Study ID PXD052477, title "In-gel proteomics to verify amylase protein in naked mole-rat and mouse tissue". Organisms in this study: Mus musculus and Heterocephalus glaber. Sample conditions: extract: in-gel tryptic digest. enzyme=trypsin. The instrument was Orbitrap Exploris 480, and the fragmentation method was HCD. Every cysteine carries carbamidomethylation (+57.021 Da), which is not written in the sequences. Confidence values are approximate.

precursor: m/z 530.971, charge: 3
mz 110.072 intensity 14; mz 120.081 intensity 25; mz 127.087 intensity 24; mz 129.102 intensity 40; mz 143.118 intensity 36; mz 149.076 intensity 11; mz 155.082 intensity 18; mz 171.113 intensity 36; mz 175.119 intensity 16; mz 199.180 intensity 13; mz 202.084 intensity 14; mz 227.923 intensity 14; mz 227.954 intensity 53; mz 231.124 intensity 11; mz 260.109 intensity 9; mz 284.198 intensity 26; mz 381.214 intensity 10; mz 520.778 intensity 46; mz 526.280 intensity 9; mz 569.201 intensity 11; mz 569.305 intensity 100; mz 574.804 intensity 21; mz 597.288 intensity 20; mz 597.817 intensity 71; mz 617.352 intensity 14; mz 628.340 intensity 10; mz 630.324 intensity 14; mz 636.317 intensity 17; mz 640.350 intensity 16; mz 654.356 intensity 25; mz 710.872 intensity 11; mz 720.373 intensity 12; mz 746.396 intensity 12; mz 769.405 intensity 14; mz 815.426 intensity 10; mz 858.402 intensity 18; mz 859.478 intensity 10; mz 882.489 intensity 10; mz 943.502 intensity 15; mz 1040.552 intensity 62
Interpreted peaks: 175.119 [y1], 630.324 [y6], 943.502 [y10], 1040.552 [y11], 520.778 [y11 2+], 569.305 [y12 2+], 597.817 [y13 2+], 654.356 [y14 2+], 171.113 [b2], 284.198 [b3], 143.118 [a2], 127.087 [internal-GP-CO], 155.082 [internal-GP]
Interpretation: AVLLGPPGAGKGTQ[Deamidated]APR
Certainty: good, 90%
Mods: deamidation on Q14
Elemental formula: C70H119N21O21
Explained intensity: 53%
Bond coverage: 8 of 16
Stretches of unproven order: A1-V2, G8-K11, G12-P16